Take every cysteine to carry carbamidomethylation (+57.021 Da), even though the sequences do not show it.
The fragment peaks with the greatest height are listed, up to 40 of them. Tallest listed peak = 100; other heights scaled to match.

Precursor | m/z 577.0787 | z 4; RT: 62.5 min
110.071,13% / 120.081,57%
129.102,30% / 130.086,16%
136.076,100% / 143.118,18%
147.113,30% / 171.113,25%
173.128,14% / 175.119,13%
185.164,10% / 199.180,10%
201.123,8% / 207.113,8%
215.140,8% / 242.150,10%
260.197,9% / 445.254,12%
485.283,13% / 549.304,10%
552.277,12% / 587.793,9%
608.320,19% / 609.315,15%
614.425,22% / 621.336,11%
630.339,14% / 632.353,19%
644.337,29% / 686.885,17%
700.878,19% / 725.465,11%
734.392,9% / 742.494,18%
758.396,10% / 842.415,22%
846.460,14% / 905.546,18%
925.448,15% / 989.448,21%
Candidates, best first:
* FRLENGKEELALYQIQLLK: fairly high, 90%
Molecular formula: C106H173N27O30; Calculated mass: 2304.2842 Da; Share of listed intensity explained: 48%; Bonds covered: 6 of 18; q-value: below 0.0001; Protein's organism: Mus musculus; Observed mass: 2304.286 Da; Stretches of unproven order: F1-E9, L10-A11, Y13-Q14, I15-L17
Fragment matches:
110.071,13% "n/a" / 120.081,57% "immonium F"
129.102,30% "y1-H2O" / 130.086,16% "y1-NH3"
136.076,100% "immonium Y" / 143.118,18% "n/a"
147.113,30% "y1" / 171.113,25% "n/a"
173.128,14% "n/a" / 175.119,13% "n/a"
185.164,10% "n/a" / 199.180,10% "n/a"
201.123,8% "n/a" / 207.113,8% "n/a"
215.140,8% "n/a" / 242.150,10% "int QI"
260.197,9% "y2" / 445.254,12% "n/a"
485.283,13% "n/a" / 549.304,10% "n/a"
552.277,12% "b9^2+" / 587.793,9% "n/a"
608.320,19% "n/a" / 609.315,15% "n/a"
614.425,22% "y5" / 621.336,11% "n/a"
630.339,14% "n/a" / 632.353,19% "n/a"
644.337,29% "b11^2+" / 686.885,17% "n/a"
700.878,19% "b12^2+" / 725.465,11% "n/a"
734.392,9% "n/a" / 742.494,18% "n/a"
758.396,10% "n/a" / 842.415,22% "n/a"
846.460,14% "n/a" / 905.546,18% "y7"
925.448,15% "n/a" / 989.448,21% "n/a"

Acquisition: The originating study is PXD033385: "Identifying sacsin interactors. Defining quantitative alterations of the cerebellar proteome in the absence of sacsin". Species listed for the study: Homo sapiens and Mus musculus. The sample: strain: C57BL/6; material: cerebellum; genotype: wild type; extract: whole tissue lysate (8 M urea); method: Orbitrap Exploris 480. The protein sample was treated with trypsin for digestion. The spectra were recorded with HCD fragmentation.